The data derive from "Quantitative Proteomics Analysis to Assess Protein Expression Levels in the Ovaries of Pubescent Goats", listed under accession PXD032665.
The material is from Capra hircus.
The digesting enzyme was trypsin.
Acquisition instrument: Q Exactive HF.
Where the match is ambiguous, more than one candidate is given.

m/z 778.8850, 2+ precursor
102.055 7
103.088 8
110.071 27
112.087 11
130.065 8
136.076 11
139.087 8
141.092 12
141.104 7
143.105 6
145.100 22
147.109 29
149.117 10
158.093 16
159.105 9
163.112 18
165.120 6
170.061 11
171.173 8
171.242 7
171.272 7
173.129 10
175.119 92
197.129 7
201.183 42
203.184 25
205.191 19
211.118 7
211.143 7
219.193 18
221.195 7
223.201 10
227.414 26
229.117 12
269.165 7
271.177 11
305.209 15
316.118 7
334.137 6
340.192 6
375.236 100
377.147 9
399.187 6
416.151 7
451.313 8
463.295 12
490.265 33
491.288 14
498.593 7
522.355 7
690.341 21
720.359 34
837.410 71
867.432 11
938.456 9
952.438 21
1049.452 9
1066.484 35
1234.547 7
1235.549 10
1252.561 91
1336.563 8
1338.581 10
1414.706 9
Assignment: (itraq8)-WNDFAEDSLR
Conf.: 99%
Other candidates: n/a
Modified residues: an iTRAQ 8-plex tag on the N-terminus
Monoisotopic mass: 1555.7574 Da
Explained intensity: 46%
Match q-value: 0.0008
Neutral mass: 1555.755 Da
What each peak is: 175.119 y_1 +R; 375.236 y_3 +SL; 490.265 y_4 +D; 690.341 y_6 +AE; 837.410 y_7 +F; 952.438 y_8 +D; 1066.484 y_9 +N; 491.288 b_1 +(itraq8)-W; 720.359 b_3 +ND; 867.432 b_4 +F; 938.456 b_5 +A; 158.093 y_1-NH3; 271.177 y_2-NH3; 1049.452 y_9-NH3; 463.295 a_1; 377.147 int. NDF; 102.055 immonium E; 112.087 immonium R-NH3